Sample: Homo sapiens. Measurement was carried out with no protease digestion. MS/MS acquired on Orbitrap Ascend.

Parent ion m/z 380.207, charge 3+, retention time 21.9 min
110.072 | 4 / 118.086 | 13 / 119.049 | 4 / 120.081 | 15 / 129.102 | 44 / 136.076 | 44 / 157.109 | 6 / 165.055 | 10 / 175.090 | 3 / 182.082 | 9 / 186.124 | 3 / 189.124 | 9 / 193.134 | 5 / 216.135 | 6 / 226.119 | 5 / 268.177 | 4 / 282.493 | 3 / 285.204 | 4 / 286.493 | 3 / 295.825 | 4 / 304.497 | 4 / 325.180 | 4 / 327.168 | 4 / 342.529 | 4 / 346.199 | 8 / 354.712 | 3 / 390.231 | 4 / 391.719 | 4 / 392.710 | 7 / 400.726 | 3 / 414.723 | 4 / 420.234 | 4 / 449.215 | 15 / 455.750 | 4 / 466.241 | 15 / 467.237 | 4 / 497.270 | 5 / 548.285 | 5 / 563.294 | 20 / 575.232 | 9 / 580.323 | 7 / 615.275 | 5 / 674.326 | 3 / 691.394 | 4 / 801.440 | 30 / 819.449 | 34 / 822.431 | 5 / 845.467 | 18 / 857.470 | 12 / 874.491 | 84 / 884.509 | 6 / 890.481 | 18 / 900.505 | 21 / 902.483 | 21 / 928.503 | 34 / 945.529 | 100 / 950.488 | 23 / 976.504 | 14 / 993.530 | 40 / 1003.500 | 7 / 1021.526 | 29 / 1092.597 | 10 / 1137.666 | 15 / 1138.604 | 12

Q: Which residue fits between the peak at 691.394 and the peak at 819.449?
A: Gap 128.055: glutamine (Q), residue mass 128.059.

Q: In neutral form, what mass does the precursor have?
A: In daltons, 1137.599, from (m/z − 1.00728) × 3.

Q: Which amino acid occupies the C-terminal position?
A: V (valine).

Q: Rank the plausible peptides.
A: RKYDKQMAV (very strong, 99%)

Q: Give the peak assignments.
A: 118.086: y1, 136.076: immonium Y, 189.124: y2, 268.177: b2-NH3, 285.204: b2, 346.199: b5(2+), 467.237: b7-NH3(2+), 563.294: b4, 691.394: b5, 801.440: b6-H2O, 819.449: b6, 950.488: b7, 993.530: a8, 1021.526: b8, 1138.604: precursor